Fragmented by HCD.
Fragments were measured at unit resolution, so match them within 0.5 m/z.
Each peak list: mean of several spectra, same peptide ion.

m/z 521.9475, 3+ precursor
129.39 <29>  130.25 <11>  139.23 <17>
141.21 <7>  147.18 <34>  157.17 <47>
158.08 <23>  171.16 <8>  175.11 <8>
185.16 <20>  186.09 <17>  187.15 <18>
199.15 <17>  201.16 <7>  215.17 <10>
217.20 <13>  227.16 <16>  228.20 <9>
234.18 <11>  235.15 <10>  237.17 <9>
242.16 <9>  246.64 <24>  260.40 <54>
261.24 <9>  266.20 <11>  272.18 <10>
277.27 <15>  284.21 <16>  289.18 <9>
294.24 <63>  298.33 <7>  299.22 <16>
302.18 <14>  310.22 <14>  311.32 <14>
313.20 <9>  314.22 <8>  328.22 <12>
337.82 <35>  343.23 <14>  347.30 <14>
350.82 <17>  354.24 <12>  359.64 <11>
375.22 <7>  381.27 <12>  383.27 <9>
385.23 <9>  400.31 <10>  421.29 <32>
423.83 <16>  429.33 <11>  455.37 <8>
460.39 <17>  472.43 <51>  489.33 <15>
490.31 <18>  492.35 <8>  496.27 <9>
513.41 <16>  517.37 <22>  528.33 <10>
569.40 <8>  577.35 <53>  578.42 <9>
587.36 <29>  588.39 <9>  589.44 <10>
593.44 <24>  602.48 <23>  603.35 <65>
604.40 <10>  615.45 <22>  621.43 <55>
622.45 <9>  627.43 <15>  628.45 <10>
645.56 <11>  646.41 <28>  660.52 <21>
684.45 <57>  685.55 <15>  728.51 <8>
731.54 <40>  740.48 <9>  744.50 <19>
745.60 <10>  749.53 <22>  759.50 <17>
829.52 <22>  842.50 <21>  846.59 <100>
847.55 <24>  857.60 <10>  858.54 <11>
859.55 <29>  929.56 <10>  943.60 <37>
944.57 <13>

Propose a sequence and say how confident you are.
{"RHPETPPFLNDIK": "firm, 98%"}

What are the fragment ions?
147.18 y1, 260.40 y2, 277.27 b2-NH3, 294.24 b2, 311.32 b5^2, 423.83 y7^2, 472.43 y8^2, 489.33 y4, 492.35 a4, 602.48 y5, 603.35 b5-H2O, 621.43 b5, 622.45 b5 isotope, 749.53 y6, 846.59 y7, 847.55 y7 isotope, 943.60 y8, 944.57 y8 isotope

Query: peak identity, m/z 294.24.
Identity of m/z 294.24: b2 - the first 2 residues (RH), charge 1+.